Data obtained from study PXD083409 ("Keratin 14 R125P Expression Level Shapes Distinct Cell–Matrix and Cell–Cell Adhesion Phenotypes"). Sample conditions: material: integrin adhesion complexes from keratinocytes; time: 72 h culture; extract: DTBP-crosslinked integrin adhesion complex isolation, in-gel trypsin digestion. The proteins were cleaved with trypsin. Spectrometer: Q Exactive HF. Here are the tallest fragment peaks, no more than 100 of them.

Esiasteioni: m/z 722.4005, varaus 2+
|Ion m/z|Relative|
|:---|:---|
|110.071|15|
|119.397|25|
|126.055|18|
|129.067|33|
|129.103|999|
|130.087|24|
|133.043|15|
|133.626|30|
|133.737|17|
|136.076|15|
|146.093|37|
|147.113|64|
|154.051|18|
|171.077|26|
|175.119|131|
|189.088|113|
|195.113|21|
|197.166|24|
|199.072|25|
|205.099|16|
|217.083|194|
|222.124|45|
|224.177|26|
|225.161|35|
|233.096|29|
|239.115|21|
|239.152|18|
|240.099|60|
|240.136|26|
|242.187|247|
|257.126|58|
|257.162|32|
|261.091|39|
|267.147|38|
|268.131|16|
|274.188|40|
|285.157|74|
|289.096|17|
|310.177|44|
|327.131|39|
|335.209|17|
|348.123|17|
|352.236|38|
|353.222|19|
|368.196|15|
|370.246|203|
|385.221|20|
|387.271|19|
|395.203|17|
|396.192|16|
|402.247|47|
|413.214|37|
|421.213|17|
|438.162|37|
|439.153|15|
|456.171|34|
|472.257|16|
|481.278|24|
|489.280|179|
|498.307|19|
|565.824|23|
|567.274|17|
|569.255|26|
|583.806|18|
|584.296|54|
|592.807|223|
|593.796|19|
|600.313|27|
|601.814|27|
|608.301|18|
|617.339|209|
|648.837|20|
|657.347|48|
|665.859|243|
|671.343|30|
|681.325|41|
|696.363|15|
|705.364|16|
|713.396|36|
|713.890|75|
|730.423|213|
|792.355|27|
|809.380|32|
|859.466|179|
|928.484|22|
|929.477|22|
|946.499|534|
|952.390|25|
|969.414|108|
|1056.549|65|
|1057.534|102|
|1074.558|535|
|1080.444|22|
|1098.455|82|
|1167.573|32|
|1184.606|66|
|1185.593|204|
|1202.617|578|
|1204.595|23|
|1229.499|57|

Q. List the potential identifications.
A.
1. LKQQSELQSQVR: 99%

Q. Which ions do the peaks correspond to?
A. 175.119 (y1 +R); 274.188 (y2 +V); 402.247 (y3 +Q); 489.280 (y4 +S); 617.339 (y5 +Q); 730.423 (y6 +L); 859.466 (y7 +E); 946.499 (y8 +S); 1074.558 (y9 +Q); 1202.617 (y10 +Q); 601.814 (y10^2+); 665.859 (y11^2+ +K); 242.187 (b2 +LK); 370.246 (b3 +Q); 498.307 (b4 +Q); 257.162 (y2-17); 385.221 (y3-17); 472.257 (y4-17); 600.313 (y5-17); 928.484 (y8-18); 929.477 (y8-17); 1056.549 (y9-18); 1057.534 (y9-17); 1184.606 (y10-18); 1185.593 (y10-17); 592.807 (y10-18^2+); 657.347 (y11-17^2+); 224.177 (b2-18); 225.161 (b2-17); 352.236 (b3-18); 353.222 (b3-17); 481.278 (b4-17); 696.363 (b6-18); 713.396 (prec-18^2+); 713.890 (prec-17^2+); 189.088 (int(SE-28)); 199.072 (int(SE-18)); 217.083 (int(SE)); 257.126 (int(QQ))

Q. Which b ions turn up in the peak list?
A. b2, b3 and b4.

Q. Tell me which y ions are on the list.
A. y1, y2, y3, y4, y5, y6, y7, y8, y9, y10 and y11.

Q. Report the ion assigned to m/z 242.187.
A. m/z 242.187: b2, the first 2 residues (LK), charge 1+.

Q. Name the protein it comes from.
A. LIM and SH3 domain protein 1 (LASP1, Q14847), residues 74 to 85.